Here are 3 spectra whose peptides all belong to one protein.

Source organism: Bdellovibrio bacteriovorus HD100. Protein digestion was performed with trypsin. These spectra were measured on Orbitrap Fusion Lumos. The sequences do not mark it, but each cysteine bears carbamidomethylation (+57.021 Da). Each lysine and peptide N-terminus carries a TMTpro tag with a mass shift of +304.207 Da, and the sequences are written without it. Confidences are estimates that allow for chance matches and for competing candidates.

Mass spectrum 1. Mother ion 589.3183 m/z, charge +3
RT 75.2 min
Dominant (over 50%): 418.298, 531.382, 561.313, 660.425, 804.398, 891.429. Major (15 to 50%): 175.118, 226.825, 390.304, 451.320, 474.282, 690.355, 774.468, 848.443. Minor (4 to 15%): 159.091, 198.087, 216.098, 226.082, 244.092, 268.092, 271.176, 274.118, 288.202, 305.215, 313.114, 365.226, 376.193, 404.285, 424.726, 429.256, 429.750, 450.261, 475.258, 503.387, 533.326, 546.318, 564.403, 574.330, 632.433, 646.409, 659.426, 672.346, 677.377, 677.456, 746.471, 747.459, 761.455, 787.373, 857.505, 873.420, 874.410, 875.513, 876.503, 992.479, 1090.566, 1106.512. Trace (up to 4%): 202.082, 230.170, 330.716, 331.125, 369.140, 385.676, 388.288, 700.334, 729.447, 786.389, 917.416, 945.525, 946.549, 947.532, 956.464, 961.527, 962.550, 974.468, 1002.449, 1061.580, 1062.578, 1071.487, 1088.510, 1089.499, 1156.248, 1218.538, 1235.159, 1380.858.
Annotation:
- 159.091: Imm-W
- 175.118: y1
- 198.087: internal NT-H2O
- 202.082: internal SN
- 216.098: internal NT
- 226.082: internal EN-H2O
- 244.092: internal EN
- 271.176: y2-NH3
- 274.118: internal SW
- 288.202: y2
- 305.215: tag ion
- 313.114: internal SNE-H2O
- 331.125: internal SNE
- 390.304: a1
- 418.298: b1
- 474.282: y3
- 503.387: a2
- 531.382: b2
- 561.313: y4
- 632.433: a3
- 660.425: b3
- 672.346: y5-H2O
- 690.355: y5
- 746.471: a4
- 774.468: b4
- 786.389: y6-H2O
- 787.373: y6-NH3
- 804.398: y6
- 857.505: b5-H2O
- 873.420: y7-H2O
- 874.410: y7-NH3
- 875.513: b5
- 891.429: y7
- 945.525: b6-NH3
- 962.550: b6
- 974.468: y8-H2O
- 992.479: y8
- 1088.510: y9-H2O
- 1089.499: y9-NH3
- 1106.512: y9
- 1218.538: y10-NH3
Rank 1: LLENTSNESWLR - near certain
Probably co-isolated: VGSENGLELLK [z=3] - y1 451.320, y2 564.403, b4 677.377, b6 848.443, b7 961.527, b8 1090.566

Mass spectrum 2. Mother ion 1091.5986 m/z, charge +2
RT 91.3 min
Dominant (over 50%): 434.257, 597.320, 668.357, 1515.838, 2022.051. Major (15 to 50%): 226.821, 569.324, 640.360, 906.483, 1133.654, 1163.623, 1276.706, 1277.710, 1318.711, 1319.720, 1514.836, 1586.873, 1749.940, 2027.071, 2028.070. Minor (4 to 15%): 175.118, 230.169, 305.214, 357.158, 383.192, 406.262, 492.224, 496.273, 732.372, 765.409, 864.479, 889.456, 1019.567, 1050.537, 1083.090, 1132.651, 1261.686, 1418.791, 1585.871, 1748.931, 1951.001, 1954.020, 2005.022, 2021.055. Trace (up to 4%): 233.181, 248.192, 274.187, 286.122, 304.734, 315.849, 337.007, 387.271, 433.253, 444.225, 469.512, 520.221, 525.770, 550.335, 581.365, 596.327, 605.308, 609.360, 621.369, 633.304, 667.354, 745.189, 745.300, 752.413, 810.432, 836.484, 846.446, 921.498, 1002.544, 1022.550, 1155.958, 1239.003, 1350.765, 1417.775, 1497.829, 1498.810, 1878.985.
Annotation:
- 175.118: y1
- 274.187: y2
- 286.122: internal PGM
- 305.214: tag ion
- 357.158: internal PGMA
- 383.192: internal PVGE
- 387.271: y3
- 406.262: a1
- 434.257: b1
- 496.273: internal PVGEL
- 520.221: internal PGMAY
- 550.335: y4
- 569.324: a2
- 597.320: b2
- 609.360: internal PVGELI
- 621.369: y5
- 633.304: internal PGMAYL
- 640.360: a3
- 668.357: b3
- 752.413: y6
- 765.409: b4
- 836.484: a5
- 864.479: b5
- 889.456: y8-NH3
- 906.483: y8
- 921.498: b6
- 1002.544: y9-NH3
- 1019.567: y9
- 1022.550: a7
- 1050.537: b7
- 1083.090: precursor-NH3^2
- 1132.651: y10
- 1133.654: y10 isotope
- 1163.623: b8
- 1261.686: y11
- 1276.706: b9
- 1277.710: b9 isotope
- 1318.711: y12
- 1417.775: y13
- 1514.836: y14
- 1585.871: y15
- 1748.931: y16
Rank 1: EYAPVGELIPGMAYLVR - near certain

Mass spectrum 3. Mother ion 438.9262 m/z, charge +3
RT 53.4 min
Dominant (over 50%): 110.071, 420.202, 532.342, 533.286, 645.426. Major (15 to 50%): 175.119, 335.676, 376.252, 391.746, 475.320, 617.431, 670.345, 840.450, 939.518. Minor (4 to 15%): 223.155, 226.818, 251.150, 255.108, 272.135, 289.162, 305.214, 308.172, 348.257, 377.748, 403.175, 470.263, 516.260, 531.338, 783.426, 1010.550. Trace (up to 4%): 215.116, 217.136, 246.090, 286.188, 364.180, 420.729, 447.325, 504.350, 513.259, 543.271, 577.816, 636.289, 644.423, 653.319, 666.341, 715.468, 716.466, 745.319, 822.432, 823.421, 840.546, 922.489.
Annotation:
- 110.071: Imm-H
- 175.119: y1
- 223.155: internal LH-CO
- 246.090: internal MN
- 251.150: internal LH
- 272.135: y2-NH3
- 289.162: y2
- 305.214: tag ion
- 308.172: internal GLH
- 335.676: y5^2
- 348.257: a1
- 376.252: b1
- 391.746: b5^2
- 403.175: y3-NH3
- 420.202: y3
- 420.729: y7^2
- 447.325: a2
- 470.263: y8^2
- 475.320: b2
- 504.350: a3
- 516.260: y4-NH3
- 532.342: b3
- 533.286: y4
- 617.431: a4
- 645.426: b4
- 653.319: y5-NH3
- 670.345: y5
- 783.426: y6
- 823.421: y7-NH3
- 840.450: y7
- 922.489: y8-NH3
- 939.518: y8
Rank 1: AVGLHIMNR - near certain

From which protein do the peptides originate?
L-glutamate gamma-semialdehyde dehydrogenase (putA, Q6MNK1).

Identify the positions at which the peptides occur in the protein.
EYAPVGELIPGMAYLVR (400-416), LLENTSNESWLR (418-429), AVGLHIMNR (719-727).

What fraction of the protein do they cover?
The coverage comes to 38 of 982 residues, or 4%.